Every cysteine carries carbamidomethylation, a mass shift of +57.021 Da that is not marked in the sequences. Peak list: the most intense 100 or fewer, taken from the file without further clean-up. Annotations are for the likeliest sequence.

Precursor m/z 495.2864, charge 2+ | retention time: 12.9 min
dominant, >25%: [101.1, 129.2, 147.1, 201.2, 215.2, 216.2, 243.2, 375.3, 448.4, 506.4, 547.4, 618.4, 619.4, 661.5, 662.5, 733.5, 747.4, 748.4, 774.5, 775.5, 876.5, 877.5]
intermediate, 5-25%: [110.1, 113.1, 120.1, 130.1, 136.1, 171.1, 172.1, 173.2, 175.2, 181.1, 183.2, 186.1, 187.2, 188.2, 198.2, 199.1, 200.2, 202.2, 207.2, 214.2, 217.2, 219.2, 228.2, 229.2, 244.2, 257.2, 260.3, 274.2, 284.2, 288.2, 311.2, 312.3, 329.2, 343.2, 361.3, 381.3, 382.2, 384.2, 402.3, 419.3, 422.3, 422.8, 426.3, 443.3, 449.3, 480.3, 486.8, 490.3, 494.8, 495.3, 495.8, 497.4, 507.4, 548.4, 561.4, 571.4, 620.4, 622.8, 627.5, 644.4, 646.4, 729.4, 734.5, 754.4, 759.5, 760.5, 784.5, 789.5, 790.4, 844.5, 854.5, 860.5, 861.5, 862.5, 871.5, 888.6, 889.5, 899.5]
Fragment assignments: 129.2: y(1)-18; 147.1: y(1); 188.2: a(2); 198.2: b(2)-18; 199.1: b(2)-17; 216.2: b(2); 260.3: y(2); 274.2: y(5)^2; 311.2: b(3)-18; 329.2: b(3); 343.2: y(3)-18; 361.3: y(3); 426.3: b(4)-17; 443.3: b(4); 448.4: y(4); 449.3: y(4) isotope; 547.4: y(5); 548.4: y(5) isotope; 644.4: y(6)-17; 661.5: y(6); 662.5: y(6) isotope; 774.5: y(7); 775.5: y(7) isotope; 871.5: y(8)-17; 888.6: y(8)
Sequence: TNLNVSTIK
Assignment confidence: 99%
Modifications: none
Bond coverage: 8 of 8
Protein match: Transcriptional regulator, RpiR family (Nmar_0167, A9A1U2)
Position in protein: 53-61
Residues the ladder does not order: none

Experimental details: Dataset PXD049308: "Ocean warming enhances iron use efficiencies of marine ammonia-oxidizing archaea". Material from Nitrosopumilus maritimus SCM1 was analysed. The digesting enzyme was trypsin. Instrument of acquisition: Orbitrap Fusion. Expect fragment mass errors of up to 0.5 m/z.